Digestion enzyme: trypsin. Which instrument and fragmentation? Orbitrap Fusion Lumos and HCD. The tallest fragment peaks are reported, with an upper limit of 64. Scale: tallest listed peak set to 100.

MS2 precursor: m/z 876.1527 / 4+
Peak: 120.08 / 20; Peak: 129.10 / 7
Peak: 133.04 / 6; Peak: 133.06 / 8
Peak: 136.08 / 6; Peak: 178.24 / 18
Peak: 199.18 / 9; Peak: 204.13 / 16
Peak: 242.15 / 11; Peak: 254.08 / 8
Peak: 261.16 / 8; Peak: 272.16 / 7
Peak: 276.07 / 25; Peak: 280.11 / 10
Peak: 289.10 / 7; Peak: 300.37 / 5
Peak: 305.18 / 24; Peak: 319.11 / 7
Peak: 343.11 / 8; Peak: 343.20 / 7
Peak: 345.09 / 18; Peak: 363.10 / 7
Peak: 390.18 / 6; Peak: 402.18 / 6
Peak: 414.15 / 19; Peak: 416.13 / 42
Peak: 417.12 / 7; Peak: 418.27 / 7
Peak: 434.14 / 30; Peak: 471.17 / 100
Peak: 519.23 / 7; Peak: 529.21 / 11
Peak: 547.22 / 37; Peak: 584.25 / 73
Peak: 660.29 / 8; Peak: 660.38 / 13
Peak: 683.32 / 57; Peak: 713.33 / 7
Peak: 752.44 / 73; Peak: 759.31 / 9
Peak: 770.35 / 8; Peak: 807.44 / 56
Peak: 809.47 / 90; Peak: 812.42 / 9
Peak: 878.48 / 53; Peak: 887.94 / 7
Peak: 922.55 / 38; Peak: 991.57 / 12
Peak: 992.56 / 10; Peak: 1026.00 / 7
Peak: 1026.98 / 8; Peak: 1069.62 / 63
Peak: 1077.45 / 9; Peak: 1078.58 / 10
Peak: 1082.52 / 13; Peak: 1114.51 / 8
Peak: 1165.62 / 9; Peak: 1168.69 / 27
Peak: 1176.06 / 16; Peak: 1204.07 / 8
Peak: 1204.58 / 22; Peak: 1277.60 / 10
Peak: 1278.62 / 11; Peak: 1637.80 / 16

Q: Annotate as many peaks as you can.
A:
y2 +GK	204.13
y3 +T	305.18
y4 +L	418.27
y7 +FNQ	807.44
y8 +A	878.48
y9 +L	991.57
y10 +S	1078.58
y11 +S	1165.62
y15	1637.80
y16(2+) +H	887.94
y18(2+) +FE	1026.00
y19(2+) +L	1082.52
y22(2+) +GGE	1204.07
y23(2+) +F	1277.60
b2 +DC[Carbamidomethyl]	276.07
b3 +S	363.10
b4 +A	434.14
b5 +I	547.22
b6 +L	660.29
y1-18	129.10
b3-18	345.09
b4-18	416.13
b5-18	529.21
b7-18	770.35
b9-18	1077.45
a5	519.23
int. SAI	272.16
int. C[Carbamidomethyl]SA	319.11
int. FNQ	390.18
immonium F	120.08
immonium C(cam)	133.04
y22(2+) isotope	1204.58

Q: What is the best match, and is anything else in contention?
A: DC[Carbamidomethyl]SAILQC[Carbamidomethyl]FGGELFEHPSC[Carbamidomethyl]QSSLAFNQLTGK
Estimated probability: 0.99

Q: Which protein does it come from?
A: Chitin-binding domain protein cbd-1 (cbd-1, O45599), residues 1195 to 1225.